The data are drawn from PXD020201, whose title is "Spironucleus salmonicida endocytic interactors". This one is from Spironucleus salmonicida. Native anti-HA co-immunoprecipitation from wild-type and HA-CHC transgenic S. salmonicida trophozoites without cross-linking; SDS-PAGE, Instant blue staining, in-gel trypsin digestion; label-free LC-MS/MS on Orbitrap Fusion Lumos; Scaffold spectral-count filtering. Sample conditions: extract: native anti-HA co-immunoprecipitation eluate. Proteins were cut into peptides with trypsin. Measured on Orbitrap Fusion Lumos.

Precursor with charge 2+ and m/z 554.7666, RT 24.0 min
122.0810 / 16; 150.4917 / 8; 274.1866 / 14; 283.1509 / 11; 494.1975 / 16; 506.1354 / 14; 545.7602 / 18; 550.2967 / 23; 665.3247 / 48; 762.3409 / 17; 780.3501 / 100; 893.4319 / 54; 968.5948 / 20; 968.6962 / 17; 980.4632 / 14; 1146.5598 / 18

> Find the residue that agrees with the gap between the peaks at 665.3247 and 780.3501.
The observed gap, 115.0254, agrees with the residue mass of aspartate (D), 115.0269.

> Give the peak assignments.
y2 274.19; parent-H2O(2+) 545.76; y4 550.30; y5 665.32; y6-H2O 762.34; y6 780.35; y7 893.43; y8 980.46

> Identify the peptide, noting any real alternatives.
QSLDDFEVR
Est. probability: 99%

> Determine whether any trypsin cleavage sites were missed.
There are none.

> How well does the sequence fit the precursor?
Error in ppm: -0.9 (calculated m/z 554.7671).

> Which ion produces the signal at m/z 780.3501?
At m/z 780.3501: y6, corresponding to the last 6 residues (DDFEVR), charge 1+.

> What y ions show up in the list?
y2, y4, y5, y6, y7 and y8.